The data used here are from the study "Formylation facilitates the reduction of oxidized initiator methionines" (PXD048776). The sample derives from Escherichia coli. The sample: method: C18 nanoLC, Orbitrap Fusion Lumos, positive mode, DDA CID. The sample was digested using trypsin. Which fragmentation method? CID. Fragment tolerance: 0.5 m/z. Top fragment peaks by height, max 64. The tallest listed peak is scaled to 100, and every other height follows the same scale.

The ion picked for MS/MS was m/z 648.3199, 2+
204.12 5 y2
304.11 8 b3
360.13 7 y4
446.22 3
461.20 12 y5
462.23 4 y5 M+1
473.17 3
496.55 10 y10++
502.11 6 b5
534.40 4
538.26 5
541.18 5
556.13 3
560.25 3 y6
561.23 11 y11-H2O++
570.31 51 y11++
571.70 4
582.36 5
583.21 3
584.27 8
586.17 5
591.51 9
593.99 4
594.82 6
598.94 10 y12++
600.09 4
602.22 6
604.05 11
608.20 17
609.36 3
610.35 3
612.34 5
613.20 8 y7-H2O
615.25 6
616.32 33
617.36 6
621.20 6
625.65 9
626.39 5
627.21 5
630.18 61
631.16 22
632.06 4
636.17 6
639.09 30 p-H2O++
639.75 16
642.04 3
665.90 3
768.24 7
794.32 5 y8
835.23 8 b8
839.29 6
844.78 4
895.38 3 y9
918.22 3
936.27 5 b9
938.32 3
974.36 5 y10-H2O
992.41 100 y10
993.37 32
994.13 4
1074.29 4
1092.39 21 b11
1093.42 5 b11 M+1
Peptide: VGM[Oxidation]PTM[Dioxidation]AVTGVGK [0.90]
Formula: C53H94N14O19S2; Error: -0.7 ppm; Explained intensity: 46%; Backbone bonds with an ion: 9 of 12; Source protein: 3-hydroxy-5-phosphonooxypentane-2,4-dione thiolase (lsrF, Q8XAZ1); Position in protein: 166-178; Species: Escherichia coli; Neutral mass: 1294.625 Da; Stretches of unproven order: M6-A7, G10-V11, G12-K13